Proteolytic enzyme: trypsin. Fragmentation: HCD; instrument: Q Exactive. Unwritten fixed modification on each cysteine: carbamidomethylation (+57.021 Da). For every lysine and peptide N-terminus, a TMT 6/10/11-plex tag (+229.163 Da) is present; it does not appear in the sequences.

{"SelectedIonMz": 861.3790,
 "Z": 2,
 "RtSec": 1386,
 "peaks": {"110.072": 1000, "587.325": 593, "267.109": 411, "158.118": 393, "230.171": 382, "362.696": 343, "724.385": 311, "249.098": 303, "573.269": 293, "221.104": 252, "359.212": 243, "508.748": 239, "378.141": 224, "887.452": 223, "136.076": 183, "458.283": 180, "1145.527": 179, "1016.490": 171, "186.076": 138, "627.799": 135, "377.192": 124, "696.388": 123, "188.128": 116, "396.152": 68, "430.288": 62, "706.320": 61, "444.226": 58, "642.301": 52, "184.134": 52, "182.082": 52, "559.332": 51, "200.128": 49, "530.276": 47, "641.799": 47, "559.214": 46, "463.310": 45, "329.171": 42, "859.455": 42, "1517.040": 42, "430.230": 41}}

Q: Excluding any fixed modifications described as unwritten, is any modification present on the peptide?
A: No, there is none to report.

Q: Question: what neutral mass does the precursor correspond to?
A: 1720.743 Da [(m/z − 1.00728) × 2].

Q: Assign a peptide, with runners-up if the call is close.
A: EVEHYEEHEEY
Probability: 99%

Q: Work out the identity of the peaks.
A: [(110.07, "immonium H"), (136.08, "immonium Y"), (182.08, "y1"), (230.17, "cleaved tag"), (249.10, "internal EH-H2O"), (267.11, "internal EH"), (359.21, "b1"), (378.14, "internal EEH-H2O"), (396.15, "internal EEH"), (430.29, "a2"), (444.23, "b5++"), (458.28, "b2"), (508.75, "b6++"), (559.21, "y4-H2O"), (559.33, "a3"), (573.27, "b7++"), (587.33, "b3"), (641.80, "b8++"), (642.30, "b8++ M+1"), (696.39, "a4"), (706.32, "b9++"), (724.39, "b4"), (859.46, "a5"), (887.45, "b5"), (1016.49, "b6"), (1145.53, "b7")]

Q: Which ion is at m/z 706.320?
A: m/z 706.320, ion b9++, the first 9 residues (EVEHYEEHE), charge 2+.